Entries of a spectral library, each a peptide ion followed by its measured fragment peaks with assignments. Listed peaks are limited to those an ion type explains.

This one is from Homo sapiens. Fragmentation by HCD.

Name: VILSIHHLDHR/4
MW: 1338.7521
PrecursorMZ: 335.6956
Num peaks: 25
110.072 14 imm(H)
173.129 12 internal-LS-CO
175.120 14 y1
185.165 43 a2
199.181 25 internal-IL-CO
201.124 7 internal-LS
213.160 8 b2
227.175 6 internal-IL
251.151 9 internal-IH
312.179 72 y2
338.183 9 internal-SIH
338.847 5 y8+++
339.179 13 y5++
376.541 29 y9+++
407.708 36 y6++
427.206 7 y3
464.250 16 y7++
498.762 7 y8-H2O++
503.237 10 internal-HHLD
507.766 100 y8++
540.290 11 y4
555.303 6 y9-H2O++
564.308 33 y9++
677.349 25 y5
814.405 5 y6
Probability correct: 99%

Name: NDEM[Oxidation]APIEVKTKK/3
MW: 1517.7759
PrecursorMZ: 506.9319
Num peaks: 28
102.055 19 imm(E)
129.102 61 y1-H2O
147.113 24 y1
183.149 16 internal-PI-CO
191.085 21 internal-M[Oxidation]A-CO
202.081 26 a2
211.144 10 internal-PI
219.080 14 internal-M[Oxidation]A
230.077 36 b2
259.075 18 internal-EM[Oxidation]-H2O
277.086 10 internal-EM[Oxidation]
302.212 12 y5++
340.185 13 internal-PIE
359.120 15 b3
376.255 21 y3
462.797 12 y8-H2O++
471.803 100 y8++
504.349 20 y4
548.843 12 y10-CH4SO++
580.837 28 y10++
603.419 21 y5
636.359 13 y11-H2O++
645.356 11 y11++
702.873 16 y12++
732.461 37 y6
845.549 16 y7
942.597 78 y8
1013.637 19 y9
Probability correct: 99%

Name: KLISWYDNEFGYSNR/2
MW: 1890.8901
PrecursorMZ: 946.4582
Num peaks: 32
101.108 25 a1
112.088 8 imm(R-NH3)
120.082 15 imm(F)
136.077 24 imm(Y)
158.093 9 y1-NH3
159.093 61 imm(W)
175.120 46 y1
214.193 27 a2
224.177 32 b2-H2O
225.162 13 b2-NH3
242.188 33 b2
246.126 13 internal-SW-CO
272.138 16 y2-NH3
274.121 26 internal-SW
327.278 25 a3
337.262 34 b3-H2O
338.246 9 b3-NH3
355.273 36 b3
376.197 26 y3
424.296 8 b4-H2O
442.307 8 b4
596.283 33 y5
743.353 41 y6
872.399 20 y7
969.415 9 y8-NH3
986.440 100 y8
1101.470 36 y9
1247.506 9 y10-NH3
1264.532 44 y10
1450.608 16 y11
1537.647 28 y12
1650.734 9 y13
Probability correct: 99%